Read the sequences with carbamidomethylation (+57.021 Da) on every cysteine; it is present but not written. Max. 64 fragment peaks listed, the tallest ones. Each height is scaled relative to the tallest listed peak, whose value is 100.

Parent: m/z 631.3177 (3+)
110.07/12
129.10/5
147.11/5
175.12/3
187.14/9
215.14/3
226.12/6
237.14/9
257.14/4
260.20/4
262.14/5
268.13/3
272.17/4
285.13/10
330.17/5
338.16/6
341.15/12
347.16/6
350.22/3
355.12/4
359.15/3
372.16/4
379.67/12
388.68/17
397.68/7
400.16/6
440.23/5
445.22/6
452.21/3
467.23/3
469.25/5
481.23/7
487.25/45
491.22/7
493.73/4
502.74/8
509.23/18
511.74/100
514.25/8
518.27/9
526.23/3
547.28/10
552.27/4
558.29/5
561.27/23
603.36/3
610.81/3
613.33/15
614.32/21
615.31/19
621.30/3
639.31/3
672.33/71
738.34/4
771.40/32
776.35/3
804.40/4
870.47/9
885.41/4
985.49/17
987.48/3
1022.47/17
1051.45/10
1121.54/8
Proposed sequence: HFSHPSTIDVVGGAPQDK, probability 0.99
Mods: none | Elemental formula: C83H126N24O27 | From protein: Integrin alpha-9 (ITGA9, Q13797) | Protein positions: 255-272 | Organism: Homo sapiens | Measured neutral mass: 1890.931 Da
Ions assigned: y1 = 147.11, y2 = 262.14, y4 = 487.25, y5 = 558.29, y6 = 615.31, y7 = 672.33, y8 = 771.40, y9 = 870.47, y10 = 985.49, y16++ = 804.40, b2 = 285.13, b3 = 372.16, b4 = 509.23, b6++ = 347.16, b7++ = 397.68, b9 = 1022.47, b9++ = 511.74, b10 = 1121.54, b10++ = 561.27, b11++ = 610.81, b12++ = 639.31, y1-H2O = 129.10, y4-H2O = 469.25, b4-H2O = 491.22, b6-H2O++ = 338.16, b7-H2O = 776.35, b7-H2O++ = 388.68, b8-H2O++ = 445.22, b9-H2O++ = 502.74, b10-H2O++ = 552.27, a2 = 257.14, a4 = 481.23, internal-TI-CO = 187.14, internal-TI = 215.14, internal-PQ = 226.12, internal-TID = 330.17, internal-PQD = 341.15, internal-PSTID = 514.25, imm H = 110.07

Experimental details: Species sampled: Homo sapiens. Spectra were acquired by HCD fragmentation.